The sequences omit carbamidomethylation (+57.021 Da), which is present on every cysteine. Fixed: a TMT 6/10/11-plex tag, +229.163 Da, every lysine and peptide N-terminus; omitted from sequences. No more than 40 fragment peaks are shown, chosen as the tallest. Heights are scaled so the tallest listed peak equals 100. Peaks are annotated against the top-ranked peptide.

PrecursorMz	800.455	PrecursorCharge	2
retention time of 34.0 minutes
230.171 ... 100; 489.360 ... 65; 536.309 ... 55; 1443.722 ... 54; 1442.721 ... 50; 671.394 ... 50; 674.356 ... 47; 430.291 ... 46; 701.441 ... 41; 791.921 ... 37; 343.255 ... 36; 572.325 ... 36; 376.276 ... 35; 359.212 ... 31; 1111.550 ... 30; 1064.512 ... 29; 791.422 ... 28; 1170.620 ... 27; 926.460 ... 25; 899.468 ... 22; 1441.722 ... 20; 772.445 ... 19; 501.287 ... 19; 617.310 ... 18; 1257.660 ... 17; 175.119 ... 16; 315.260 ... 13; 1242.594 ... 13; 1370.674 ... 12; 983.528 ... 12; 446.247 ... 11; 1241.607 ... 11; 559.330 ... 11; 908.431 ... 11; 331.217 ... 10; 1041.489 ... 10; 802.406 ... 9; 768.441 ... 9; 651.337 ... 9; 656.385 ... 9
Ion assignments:
y1 +K 376.276
y2 +L 489.360
y4 +PD 701.441
y8 1170.620
y9 +S 1257.660
b1 +L 343.255
b2 +S 430.291
b4 +PE 656.385
b6 +NE 899.468
b8 +PD 1111.550
a1 315.260
intact tag 230.171
Candidate: LSPENEPDLK
Est. probability: 99%
Elemental formula: C65[13C]8H120N14[15N]2O23
Observed mass: 1598.895 Da

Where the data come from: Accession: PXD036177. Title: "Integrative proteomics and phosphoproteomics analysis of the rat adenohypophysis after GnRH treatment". In terms of species, the sample is from Rattus norvegicus. Sample details: material: adenohypophysis; multiplexed conditions: negative control and GnRH (gonadorelin) treated. Digested with trypsin. Note that the data were acquired on Q Exactive HF with HCD fragmentation.